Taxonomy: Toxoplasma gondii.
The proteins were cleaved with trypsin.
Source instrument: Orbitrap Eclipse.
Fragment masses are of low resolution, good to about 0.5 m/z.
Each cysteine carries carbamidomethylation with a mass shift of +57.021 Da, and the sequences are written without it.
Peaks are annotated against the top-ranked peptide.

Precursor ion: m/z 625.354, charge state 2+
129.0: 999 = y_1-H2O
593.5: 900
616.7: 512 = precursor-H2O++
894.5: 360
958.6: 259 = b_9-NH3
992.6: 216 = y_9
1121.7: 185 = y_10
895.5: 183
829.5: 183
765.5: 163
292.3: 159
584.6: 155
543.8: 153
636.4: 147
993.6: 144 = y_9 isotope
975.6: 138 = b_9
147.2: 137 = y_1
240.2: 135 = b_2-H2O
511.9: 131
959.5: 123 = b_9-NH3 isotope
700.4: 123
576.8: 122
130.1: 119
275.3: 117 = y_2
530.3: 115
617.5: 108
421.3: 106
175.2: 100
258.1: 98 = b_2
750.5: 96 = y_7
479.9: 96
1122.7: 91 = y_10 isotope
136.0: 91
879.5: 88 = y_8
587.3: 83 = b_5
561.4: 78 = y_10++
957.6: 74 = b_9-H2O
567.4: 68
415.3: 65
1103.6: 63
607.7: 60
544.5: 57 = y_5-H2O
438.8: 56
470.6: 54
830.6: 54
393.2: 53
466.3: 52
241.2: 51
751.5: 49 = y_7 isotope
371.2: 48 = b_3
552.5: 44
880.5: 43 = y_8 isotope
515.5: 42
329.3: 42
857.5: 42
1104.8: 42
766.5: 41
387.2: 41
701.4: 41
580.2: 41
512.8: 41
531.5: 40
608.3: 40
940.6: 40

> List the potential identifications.
- KELESTSSLKK (prob. 0.99)